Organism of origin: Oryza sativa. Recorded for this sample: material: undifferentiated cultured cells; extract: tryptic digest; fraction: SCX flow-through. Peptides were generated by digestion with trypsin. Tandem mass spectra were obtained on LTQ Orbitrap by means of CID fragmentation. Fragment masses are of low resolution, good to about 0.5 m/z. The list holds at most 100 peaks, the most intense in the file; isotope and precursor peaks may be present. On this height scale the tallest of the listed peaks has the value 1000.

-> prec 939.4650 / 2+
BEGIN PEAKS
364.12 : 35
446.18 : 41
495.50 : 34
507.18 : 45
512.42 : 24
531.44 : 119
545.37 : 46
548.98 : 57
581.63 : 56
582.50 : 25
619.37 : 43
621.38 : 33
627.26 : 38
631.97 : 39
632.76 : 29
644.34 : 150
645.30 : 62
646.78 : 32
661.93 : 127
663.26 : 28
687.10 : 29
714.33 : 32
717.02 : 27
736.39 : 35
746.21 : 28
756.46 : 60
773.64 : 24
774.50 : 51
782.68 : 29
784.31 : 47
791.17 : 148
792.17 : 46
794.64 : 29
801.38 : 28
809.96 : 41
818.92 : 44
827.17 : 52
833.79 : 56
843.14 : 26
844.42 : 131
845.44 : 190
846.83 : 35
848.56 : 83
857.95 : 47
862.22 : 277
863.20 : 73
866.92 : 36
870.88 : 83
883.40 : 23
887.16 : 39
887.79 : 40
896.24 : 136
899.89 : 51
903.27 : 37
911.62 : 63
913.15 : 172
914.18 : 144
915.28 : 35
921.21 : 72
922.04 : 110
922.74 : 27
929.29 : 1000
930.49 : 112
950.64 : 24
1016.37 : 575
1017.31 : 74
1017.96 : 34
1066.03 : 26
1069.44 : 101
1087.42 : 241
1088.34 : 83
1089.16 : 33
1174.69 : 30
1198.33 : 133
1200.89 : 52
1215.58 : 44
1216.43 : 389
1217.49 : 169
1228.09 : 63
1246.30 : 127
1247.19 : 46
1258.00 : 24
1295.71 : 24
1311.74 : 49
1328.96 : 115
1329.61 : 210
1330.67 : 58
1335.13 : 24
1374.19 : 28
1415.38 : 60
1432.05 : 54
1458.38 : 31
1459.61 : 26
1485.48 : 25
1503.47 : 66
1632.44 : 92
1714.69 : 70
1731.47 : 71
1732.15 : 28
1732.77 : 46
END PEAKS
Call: GTNFEIEASPEASVAEVK
Probability: 0.90
Mods: none; Formula: C81H128N20O31; Theoretical neutral mass: 1876.9054 Da; Cleavages seen: 9 of 17; Observed mass: 1876.915 Da; Residues whose order the peaks leave open: G1-E5, P10-A12, S13-V14, V17-K18
Explained peaks: 446.18 (y4), 548.98 (b5), 791.17 (b7), 792.17 (b7 iso1), 862.22 (b8), 863.20 (b8 iso1), 929.29 (y9), 1016.37 (y10), 1017.31 (y10 iso1), 1069.44 (y11-H2O), 1087.42 (y11), 1088.34 (y11 iso1), 1216.43 (y12), 1217.49 (y12 iso1), 1246.30 (b12), 1247.19 (b12 iso1), 1329.61 (y13), 1330.67 (y13 iso1), 1415.38 (b14-NH3), 1485.48 (b15-H2O), 1503.47 (b15), 1632.44 (b16), 1714.69 (b17-NH3)